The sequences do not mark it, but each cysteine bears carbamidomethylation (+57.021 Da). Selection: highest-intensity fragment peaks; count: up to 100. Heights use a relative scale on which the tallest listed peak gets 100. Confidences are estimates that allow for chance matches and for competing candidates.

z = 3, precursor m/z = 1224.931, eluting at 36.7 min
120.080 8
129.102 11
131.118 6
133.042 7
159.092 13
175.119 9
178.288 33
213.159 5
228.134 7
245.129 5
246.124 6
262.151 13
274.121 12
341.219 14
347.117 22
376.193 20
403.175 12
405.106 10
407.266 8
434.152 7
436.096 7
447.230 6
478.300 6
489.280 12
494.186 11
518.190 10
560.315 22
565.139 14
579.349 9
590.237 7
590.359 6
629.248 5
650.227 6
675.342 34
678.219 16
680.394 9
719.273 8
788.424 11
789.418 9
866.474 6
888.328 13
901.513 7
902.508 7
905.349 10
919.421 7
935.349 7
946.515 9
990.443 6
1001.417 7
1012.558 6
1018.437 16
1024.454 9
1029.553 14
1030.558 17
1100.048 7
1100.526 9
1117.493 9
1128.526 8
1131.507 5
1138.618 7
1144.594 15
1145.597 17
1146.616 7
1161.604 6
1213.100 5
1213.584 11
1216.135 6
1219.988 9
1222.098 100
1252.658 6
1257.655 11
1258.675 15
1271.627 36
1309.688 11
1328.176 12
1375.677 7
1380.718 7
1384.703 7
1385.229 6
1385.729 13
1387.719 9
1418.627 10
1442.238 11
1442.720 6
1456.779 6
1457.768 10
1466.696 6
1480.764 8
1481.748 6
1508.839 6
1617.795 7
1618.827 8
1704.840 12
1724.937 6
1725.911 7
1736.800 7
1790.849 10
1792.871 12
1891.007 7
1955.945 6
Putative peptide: ICCDELNLLVPFCNAETDKATTLQWTTAFLK (firm, 99%)
Modifications: only the fixed ones | Elemental formula: C162H254N40O51S3 | Theoretical neutral mass: 3671.7674 Da | Bonds covered: 15 of 30 | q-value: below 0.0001 | Stretches of unproven order: I1-C2, D4-E5, L6-N7, P11-F12, C13-E16, T17-D18, K19-Q24, F29-K31
Ions assigned: 120.080 (imm. F), 129.102 (y1-H2O), 133.042 (imm. C(cam)), 159.092 (imm. W), 246.124 (a2), 274.121 (b2), 341.219 (int(LNL)), 405.106 (int(CDE)), 407.266 (y3), 434.152 (b3), 436.096 (int(CCD)), 478.300 (y4), 518.190 (int(CDEL)), 565.139 (int(CCDE)), 579.349 (y5), 590.237 (int(PFCNA)), 650.227 (a5), 678.219 (b5), 680.394 (y6), 866.474 (y7), 888.328 (b7-NH3), 905.349 (b7), 1001.417 (b8-NH3), 1018.437 (b8), 1100.048 (y19(2+)), 1131.507 (b9), 1213.100 (y21-H2O(2+)), 1213.584 (y21-NH3(2+)), 1222.098 (y21(2+)), 1271.627 (y22(2+)), 1328.176 (y23(2+)), 1384.703 (y24(2+)), 1508.839 (y13), 1724.937 (y15)
Looks chimeric with: WCFYSSCAQLDQLIDALNSR (2+), giving 175.119 (y1), 262.151 (y2), 347.117 (b2), 376.193 (y3), 489.280 (y4), 494.186 (b3), 560.315 (y5), 675.342 (y6), 788.424 (y7), 901.513 (y8), 1144.594 (y10), 1385.729 (y12), 1456.779 (y13)

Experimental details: The sample was sourced from Mus musculus. Sample details: material: chromatoid body from testis; genotype: Smg6 germ-cell conditional knockout (Ngn3-Cre); extract: DDX4 immunoprecipitation (chromatoid body isolation). Peptides were produced with trypsin as the protease. MS2 spectra: HCD, acquired on LTQ Orbitrap Elite.